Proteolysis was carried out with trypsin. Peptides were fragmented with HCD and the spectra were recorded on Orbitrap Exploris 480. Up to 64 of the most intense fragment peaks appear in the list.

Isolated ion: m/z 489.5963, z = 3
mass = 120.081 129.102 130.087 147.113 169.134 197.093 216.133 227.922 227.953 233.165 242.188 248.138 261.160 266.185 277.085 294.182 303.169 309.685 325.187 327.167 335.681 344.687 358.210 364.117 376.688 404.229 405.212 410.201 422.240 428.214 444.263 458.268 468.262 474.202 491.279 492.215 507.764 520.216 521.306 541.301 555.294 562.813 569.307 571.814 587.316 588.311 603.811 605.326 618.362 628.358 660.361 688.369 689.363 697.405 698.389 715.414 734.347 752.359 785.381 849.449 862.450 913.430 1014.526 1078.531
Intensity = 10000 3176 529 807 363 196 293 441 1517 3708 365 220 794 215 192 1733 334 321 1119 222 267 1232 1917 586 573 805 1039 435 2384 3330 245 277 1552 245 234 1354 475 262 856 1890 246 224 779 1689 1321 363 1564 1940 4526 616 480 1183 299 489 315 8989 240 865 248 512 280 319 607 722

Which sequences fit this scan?
* FLKSEM(ox)PPVQFK (firm, 99%)

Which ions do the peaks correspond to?
120.08 → imm(F)
129.10 → y1-H2O
130.09 → y1-NH3
147.11 → y1
216.13 → internal-KS
233.17 → a2
242.19 → internal-LK
261.16 → b2
277.09 → internal-EM(ox)
294.18 → y2
303.17 → b5++
309.69 → y5++
325.19 → internal-PVQ
358.21 → y6++
364.12 → internal-SEM(ox)
376.69 → b6++
404.23 → y3-H2O
405.21 → y3-NH3
422.24 → y3
468.26 → precursor-CH4SO+++
492.22 → internal-KSEM(ox)
521.31 → y4
569.31 → internal-PPVQF
571.81 → y10-CH4SO++
587.32 → b5-H2O
588.31 → b5-NH3
603.81 → y10++
605.33 → b5
618.36 → y5
628.36 → y11-CH4SO++
660.36 → y11++
688.37 → b6-CH4SO
698.39 → y6-NH3
715.41 → y6
734.35 → b6-H2O
752.36 → b6
862.45 → y7
1014.53 → y9-CH4SO
1078.53 → y9

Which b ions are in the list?
b2, b5 and b6.

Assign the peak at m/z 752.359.
Peak at m/z 752.359, assigned b6: the first 6 residues (FLKSEM), charge 1+.